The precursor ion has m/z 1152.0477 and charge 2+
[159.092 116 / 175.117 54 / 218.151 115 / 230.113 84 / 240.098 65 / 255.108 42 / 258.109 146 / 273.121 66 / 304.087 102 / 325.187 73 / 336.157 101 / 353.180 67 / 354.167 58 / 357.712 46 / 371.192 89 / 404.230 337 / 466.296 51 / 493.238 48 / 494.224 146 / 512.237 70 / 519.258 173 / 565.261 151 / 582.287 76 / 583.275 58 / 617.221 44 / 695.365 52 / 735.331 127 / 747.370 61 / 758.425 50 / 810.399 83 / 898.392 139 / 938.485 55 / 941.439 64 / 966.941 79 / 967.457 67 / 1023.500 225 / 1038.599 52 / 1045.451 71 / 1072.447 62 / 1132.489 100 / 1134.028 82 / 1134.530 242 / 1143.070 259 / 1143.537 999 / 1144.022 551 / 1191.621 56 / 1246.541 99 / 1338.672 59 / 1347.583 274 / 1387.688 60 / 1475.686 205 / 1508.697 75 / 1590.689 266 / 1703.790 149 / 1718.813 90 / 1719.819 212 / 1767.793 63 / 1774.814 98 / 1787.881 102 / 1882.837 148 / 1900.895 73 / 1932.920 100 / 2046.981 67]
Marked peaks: 159.092 immonium W, 218.151 y2, 230.113 a2, 240.098 b2-H2O, 258.109 b2, 353.180 b3-H2O, 354.167 b3-NH3, 371.192 b3, 404.230 y3, 512.237 b5-NH3, 519.258 y4, 582.287 b6-H2O, 583.275 b6-NH3, 695.365 b7-H2O, 735.331 y6, 810.399 b8-H2O, 898.392 y7, 938.485 b9-H2O, 941.439 b17-H2O(2+), 966.941 y17(2+), 1023.500 y18(2+), 1045.451 y8, 1132.489 y9, 1143.537 prec-NH3(2+), 1246.541 y10, 1347.583 y11, 1387.688 b13-H2O, 1475.686 y12, 1590.689 y13, 1703.790 y14, 1767.793 b16-NH3, 1774.814 y15, 1882.837 b17-NH3, 1932.920 y17
Peptide call: QELGTALDKTNSFYTDDWAK
Certainty: high
Runners-up: none close
Formula: C102H151N25O36
Theoretical neutral mass: 2302.0754 Da
Share of listed intensity explained: 61%
Observed mass: 2302.081 Da

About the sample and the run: organism=Maribacter sp. MAR_2009_72. Conditions of this sample: strain: MAR_2009_72 (DSM 29384); material: cells; medium: HaHa_100V with 0.3 g/L casamino acids; treatment: galactose; dose: 2 g/L; time: harvest at OD600 0.25. Digestion of the proteins employed trypsin. The fragmentation method was HCD, and the measurements were made on Q Exactive HF.